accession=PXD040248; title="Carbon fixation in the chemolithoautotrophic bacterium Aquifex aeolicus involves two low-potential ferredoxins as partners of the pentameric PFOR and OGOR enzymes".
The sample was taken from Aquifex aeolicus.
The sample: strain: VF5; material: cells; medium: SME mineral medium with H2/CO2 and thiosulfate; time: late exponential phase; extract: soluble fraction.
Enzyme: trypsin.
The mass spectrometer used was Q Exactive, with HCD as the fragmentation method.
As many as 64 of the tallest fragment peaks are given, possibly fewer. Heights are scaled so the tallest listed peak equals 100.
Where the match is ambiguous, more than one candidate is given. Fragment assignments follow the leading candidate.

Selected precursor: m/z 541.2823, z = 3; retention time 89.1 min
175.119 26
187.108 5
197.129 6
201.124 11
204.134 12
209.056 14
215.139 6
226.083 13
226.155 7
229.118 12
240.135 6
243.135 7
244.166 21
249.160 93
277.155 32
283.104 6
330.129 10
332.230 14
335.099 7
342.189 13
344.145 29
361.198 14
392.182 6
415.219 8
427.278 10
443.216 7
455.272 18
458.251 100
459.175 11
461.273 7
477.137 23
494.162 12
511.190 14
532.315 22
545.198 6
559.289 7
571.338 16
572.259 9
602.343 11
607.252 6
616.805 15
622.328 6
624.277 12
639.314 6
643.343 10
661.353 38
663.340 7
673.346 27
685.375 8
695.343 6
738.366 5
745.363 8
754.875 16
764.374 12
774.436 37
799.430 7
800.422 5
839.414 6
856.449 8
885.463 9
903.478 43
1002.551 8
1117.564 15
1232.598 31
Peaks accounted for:
- y2 +GK, 204.134
- y3 +K, 332.230
- y4 +E, 461.273
- y5 +A, 532.315
- y6 +E, 661.353
- y7 +I, 774.436
- y8 +E, 903.478
- y9 +V, 1002.551
- y10 +D, 1117.564
- y10^2, 559.289
- y11 +D, 1232.598
- y11^2, 616.805
- y12^2 +I, 673.346
- y13^2 +Y, 754.875
- b2 +IY, 277.155
- b13^2, 738.366
- y2-NH3, 187.108
- y6-H2O, 643.343
- y8-H2O, 885.463
- a2, 249.160
- ID-CO internal, 201.124
- EI-CO internal, 215.139
- ID internal, 229.118
- EI internal, 243.135
- DDV internal, 330.129
- IDD internal, 344.145
- YID internal, 392.182
- IDDV internal, 443.216
- DDVE internal, 459.175
Sequence: IYIDDVEIEAEKGK
Probability: 99%
PTMs: none | Elemental formula: C72H116N16O26 | Calculated monoisotopic mass: 1620.8247 Da | Mass error: +0.2 ppm | Matched intensity: 54% | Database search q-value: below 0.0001 | Source protein: NADH dehydrogenase I chain G (nuoG, O66748) | Location: 7-20 | Order taken from the database: none